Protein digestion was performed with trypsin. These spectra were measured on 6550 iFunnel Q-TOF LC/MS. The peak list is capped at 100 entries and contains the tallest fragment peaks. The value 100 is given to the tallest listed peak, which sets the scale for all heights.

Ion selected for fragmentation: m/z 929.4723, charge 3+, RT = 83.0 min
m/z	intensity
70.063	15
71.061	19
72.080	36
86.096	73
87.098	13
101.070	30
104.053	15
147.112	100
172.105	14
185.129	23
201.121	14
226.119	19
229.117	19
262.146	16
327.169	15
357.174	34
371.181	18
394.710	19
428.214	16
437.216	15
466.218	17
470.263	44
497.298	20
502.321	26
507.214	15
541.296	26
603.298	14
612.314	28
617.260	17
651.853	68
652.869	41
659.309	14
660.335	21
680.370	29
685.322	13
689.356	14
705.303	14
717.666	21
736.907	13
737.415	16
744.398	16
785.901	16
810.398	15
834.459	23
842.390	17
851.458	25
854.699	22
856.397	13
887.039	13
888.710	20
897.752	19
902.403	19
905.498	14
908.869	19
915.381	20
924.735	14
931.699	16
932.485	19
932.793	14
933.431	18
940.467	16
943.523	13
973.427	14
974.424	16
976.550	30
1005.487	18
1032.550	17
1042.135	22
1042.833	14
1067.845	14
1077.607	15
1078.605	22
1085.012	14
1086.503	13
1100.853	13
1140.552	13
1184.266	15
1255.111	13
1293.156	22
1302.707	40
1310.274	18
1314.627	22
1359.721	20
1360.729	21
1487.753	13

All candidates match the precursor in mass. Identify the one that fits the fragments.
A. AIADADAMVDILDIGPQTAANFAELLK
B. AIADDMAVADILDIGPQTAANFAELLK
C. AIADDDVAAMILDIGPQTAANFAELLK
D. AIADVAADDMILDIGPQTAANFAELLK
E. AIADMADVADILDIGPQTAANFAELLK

D
b and y ion matches: 15 for A, 16 for B, 16 for C, 18 for D and 15 for E.

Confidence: firm, 99%
Labelled peaks:
* 70.063 = imm P
* 72.080 = imm V
* 86.096 = imm L/I
* 87.098 = imm L/I isotope
* 101.070 = imm Q
* 104.053 = imm M
* 147.112 = y1
* 185.129 = b2
* 357.174 = int ADVA
* 470.263 = b5
* 502.321 = y4
* 541.296 = b6
* 651.853 = y12++
* 680.370 = y13++
* 736.907 = y14++
* 737.415 = y14++ isotope
* 785.901 = y15-NH3++
* 834.459 = y7
* 842.390 = b9
* 905.498 = y8
* 973.427 = b10
* 974.424 = b10 isotope
* 976.550 = y9
* 1077.607 = y10
* 1086.503 = b11
* 1293.156 = y25-NH3++
* 1302.707 = y12
* 1314.627 = b13
* 1359.721 = y13
* 1360.729 = y13 isotope